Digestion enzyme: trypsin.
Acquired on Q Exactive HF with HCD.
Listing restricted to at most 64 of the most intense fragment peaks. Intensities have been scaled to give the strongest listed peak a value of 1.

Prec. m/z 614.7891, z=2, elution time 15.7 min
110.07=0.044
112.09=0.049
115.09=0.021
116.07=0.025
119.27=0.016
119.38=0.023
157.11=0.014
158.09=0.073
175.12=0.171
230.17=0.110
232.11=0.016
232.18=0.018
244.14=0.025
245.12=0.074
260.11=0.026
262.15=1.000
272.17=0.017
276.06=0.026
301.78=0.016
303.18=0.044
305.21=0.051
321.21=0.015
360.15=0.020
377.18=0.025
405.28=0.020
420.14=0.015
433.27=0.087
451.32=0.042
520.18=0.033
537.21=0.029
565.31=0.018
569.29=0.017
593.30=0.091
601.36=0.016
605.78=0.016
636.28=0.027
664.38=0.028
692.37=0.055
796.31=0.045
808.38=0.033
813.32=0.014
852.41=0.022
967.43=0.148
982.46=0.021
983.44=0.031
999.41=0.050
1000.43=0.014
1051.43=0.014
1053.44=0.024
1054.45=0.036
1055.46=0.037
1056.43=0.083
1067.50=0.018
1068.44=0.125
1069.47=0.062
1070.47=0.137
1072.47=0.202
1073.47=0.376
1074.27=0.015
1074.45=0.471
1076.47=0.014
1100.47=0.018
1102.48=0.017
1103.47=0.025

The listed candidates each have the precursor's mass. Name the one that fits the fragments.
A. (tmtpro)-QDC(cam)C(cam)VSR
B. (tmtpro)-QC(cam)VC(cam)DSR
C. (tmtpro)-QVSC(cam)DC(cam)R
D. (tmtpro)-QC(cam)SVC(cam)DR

(tmtpro)-QC(cam)VC(cam)DSR, option B. Matched ions (b and y): 6 for A, 11 for B, 4 for C and 6 for D.

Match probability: 99%
Interpreted peaks:
y(1) 175.12
y(2) 262.15
y(3) 377.18
y(4) 537.21
y(5) 636.28
y(6) 796.31
b(1) 433.27
b(2) 593.30
b(3) 692.37
b(4) 852.41
b(5) 967.43
y(1)-H2O 157.11
y(1)-NH3 158.09
y(2)-H2O 244.14
y(2)-NH3 245.12
y(3)-NH3 360.15
y(4)-NH3 520.18
a(1) 405.28
a(2) 565.31
a(3) 664.38
parent-H2O^2 605.78
internal C(cam)V-CO 232.11
internal C(cam)V 260.11
internal C(cam)D 276.06
internal C(cam)VC(cam) 420.14
imm R-NH3 112.09
whole tag 305.21